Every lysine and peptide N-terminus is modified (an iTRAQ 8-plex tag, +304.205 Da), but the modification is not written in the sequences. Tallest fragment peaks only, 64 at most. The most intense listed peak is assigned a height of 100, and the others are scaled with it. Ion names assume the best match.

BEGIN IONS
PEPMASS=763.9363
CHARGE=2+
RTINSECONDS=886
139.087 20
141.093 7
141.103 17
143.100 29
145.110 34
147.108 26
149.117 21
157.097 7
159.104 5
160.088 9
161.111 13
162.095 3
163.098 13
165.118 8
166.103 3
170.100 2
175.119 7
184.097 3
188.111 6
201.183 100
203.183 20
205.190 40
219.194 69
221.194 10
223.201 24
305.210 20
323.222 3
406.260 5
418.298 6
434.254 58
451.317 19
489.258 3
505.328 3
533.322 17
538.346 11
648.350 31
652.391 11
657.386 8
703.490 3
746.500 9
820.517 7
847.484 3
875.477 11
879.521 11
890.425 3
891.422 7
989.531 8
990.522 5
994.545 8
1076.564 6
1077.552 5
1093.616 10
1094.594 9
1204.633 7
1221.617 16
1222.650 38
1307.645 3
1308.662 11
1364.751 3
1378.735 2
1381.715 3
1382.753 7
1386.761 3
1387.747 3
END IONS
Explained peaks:
mz,ion
434.254,b(1)
648.350,b(3)
305.210,tag ion
451.317,y(1)
533.322,b(2)
875.477,b(5)
879.521,y(5)
538.346,y(2)
652.391,y(3)
1093.616,y(7)
994.545,y(6)
406.260,a(1)
489.258,y(6)-NH3 2+
847.484,a(5)
505.328,a(2)
Suggested sequence: EVDNLNSK
Assignment confidence: almost certain, 99%
Not ruled out: none
Modified residues: only the fixed ones; Elemental formula: C51[13C]14H111N17[15N]2O22; Calculated mass: 1525.8561 Da; Error: +1.2 ppm; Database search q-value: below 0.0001; Precursor neutral mass: 1525.858 Da

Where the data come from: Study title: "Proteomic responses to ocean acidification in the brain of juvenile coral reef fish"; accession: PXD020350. This one is from Acanthochromis polyacanthus. Proteins were cut into peptides with trypsin. Spectra from Q Exactive HF.